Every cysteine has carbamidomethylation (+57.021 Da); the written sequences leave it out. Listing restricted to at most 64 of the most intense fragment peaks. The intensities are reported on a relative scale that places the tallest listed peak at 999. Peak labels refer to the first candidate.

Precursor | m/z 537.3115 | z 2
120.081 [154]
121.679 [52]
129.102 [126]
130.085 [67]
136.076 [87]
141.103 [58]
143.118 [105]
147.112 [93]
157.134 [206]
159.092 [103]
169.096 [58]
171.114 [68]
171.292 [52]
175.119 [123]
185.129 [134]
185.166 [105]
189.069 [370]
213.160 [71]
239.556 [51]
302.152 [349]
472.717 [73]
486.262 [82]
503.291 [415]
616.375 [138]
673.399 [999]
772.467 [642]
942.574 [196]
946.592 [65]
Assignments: y1 +R 175.119, y5 503.291, y6 +L 616.375, y7 +G 673.399, y8 +V 772.467, y10 +GI 942.574, b2 +MG 189.069, b3 +I 302.152, y5-17 486.262, internal-GI-28 143.118, internal-GI 171.114, internal-IV-28 185.166, internal-IV 213.160
Likeliest peptide: MGIVGLGTIGR (prob. 99%)
Calculated monoisotopic mass: 1072.6063 Da
Error: +2.0 ppm
From protein: D-isomer specific 2-hydroxyacid dehydrogenase, NAD-binding (Rmet_5796, Q1LB21)
Protein's organism: Cupriavidus metallidurans
Order taken from the database: G7-G10

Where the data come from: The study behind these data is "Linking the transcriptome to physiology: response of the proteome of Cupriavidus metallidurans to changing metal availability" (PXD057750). The material is from Cupriavidus metallidurans CH34. The enzyme used for digestion was trypsin. Instrument used: Orbitrap Exploris 480. Fragmentation used: HCD.